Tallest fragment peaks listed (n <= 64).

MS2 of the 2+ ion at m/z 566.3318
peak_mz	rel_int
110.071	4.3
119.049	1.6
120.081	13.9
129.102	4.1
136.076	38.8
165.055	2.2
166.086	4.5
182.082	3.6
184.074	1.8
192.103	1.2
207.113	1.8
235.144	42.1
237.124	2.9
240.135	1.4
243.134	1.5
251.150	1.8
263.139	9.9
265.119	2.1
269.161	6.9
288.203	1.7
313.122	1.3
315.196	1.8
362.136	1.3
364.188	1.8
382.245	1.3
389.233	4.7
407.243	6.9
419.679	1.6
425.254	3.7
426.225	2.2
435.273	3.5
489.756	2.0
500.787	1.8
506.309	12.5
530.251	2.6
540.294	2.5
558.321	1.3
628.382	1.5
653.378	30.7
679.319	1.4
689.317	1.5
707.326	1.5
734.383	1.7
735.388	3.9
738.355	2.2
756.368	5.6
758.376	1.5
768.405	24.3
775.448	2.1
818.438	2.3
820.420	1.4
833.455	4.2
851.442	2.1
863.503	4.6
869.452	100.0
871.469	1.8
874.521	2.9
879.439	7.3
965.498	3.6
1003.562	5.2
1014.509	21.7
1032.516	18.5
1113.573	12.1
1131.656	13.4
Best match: KEVFFVIHL
Estimated probability: 90%
Error: +0.2 ppm; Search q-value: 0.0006; Protein: CREB-binding protein (CREBBP, Q92793); Location: 1629-1637; Observed mass: 1130.649 Da; Order taken from the database: F5-V6
Assignments: imm(H) 110.07, imm(F) 120.08, b_2-H2O 240.14, y_2-H2O 251.15, y_2 269.16, y_3 382.25, b_8 2+ 500.79, y_5 628.38, y_6 775.45, b_7 863.50, y_7 874.52, y_8 1003.56, precursor 1131.66
Probably mixed in: VYTDFAFRI, charge 2, m/z 566.30; its peaks: b_2 263.14, y_2 288.20, b_3 364.19, y_3 435.27, y_4 506.31, y_5 653.38, y_6 768.41, y_7 869.45, y_8 1032.52

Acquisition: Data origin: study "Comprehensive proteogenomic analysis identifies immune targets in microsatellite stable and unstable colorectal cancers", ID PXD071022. Sample: Homo sapiens. Sample details: material: primary tumor tissue (large intestine); clinical group: colorectal adenocarcinoma; extract: HLA class I peptides (W6/32 immunoprecipitation). Undigested sample; no protease applied. The measurements were made on Orbitrap Ascend.